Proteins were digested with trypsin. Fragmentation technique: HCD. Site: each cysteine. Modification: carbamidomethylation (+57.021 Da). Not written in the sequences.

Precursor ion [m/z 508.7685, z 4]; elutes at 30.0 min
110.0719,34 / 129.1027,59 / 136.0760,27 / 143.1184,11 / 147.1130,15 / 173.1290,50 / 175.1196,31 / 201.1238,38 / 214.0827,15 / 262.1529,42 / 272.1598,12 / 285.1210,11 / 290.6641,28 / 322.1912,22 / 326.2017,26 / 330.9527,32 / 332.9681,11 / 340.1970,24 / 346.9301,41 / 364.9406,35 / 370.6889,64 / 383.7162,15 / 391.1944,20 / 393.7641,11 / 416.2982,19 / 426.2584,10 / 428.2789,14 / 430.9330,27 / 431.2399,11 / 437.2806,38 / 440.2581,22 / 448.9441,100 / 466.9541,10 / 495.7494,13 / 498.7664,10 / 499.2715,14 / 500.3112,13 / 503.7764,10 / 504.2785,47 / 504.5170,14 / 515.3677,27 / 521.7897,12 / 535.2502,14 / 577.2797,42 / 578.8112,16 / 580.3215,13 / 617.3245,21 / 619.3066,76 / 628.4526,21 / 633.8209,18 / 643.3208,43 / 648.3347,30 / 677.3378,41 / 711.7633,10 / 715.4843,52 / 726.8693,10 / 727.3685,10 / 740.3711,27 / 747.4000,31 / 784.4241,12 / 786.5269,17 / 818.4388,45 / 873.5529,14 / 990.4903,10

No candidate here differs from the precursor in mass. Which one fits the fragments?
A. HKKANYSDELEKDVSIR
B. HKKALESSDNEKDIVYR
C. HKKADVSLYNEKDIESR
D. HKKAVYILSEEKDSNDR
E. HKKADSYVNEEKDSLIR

Option: C; peptide: HKKADVSLYNEKDIESR.

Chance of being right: 99%
Annotation:
- y5, 619.3066
- y4, 504.2785
- y2, 262.1529
- y9^2, 577.2797
- y11^2, 677.3378
- imm H, 110.0719
- y1, 175.1196
- y6, 747.4000
- b5^2, 290.6641
- imm Y, 136.0760
- b6^2, 340.1970
- b8^2, 440.2581
- y3, 391.1944
- y10^2, 633.8209
- b10^2, 578.8112
- b7^2, 383.7162
- internal YNEK, 535.2502
- precursor-NH3^4, 504.5170
- y8^2, 495.7494
- b5, 580.3215
- b9^2, 521.7897
- y12^2+i, 727.3685
- y8, 990.4903
- y12^2, 726.8693